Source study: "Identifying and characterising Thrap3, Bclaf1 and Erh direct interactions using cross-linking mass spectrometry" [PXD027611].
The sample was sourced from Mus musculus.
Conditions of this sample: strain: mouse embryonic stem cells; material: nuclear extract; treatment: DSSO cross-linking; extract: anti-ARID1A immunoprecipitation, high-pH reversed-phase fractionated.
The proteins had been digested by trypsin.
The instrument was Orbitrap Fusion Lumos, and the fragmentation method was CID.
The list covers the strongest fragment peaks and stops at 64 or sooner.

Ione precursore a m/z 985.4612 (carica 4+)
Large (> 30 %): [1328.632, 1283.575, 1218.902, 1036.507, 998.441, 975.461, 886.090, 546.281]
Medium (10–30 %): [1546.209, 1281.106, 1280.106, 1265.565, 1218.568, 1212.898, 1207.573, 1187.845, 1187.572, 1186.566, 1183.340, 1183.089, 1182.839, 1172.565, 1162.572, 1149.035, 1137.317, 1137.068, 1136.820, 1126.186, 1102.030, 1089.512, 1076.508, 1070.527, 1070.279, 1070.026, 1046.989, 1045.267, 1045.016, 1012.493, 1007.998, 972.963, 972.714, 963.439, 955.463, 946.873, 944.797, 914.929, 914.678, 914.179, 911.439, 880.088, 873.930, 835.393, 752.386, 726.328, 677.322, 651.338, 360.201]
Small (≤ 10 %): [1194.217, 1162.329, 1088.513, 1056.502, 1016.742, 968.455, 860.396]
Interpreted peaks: 1283.58 b13 | 546.28 y4 | 1328.63 y25(2+) | 1036.51 y20(2+) | 835.39 y7 | 1102.03 y21(2+) | 1265.57 b13-H2O | 677.32 y5 | 360.20 y3 | 914.18 y35(4+) | 1280.11 y24(2+) | 1008.00 y19(2+)
Proposed sequence: [Formyl]-VSAPPGSSAQQNMPPQMMGGPIQASAEVAQQGTMWQGR, very low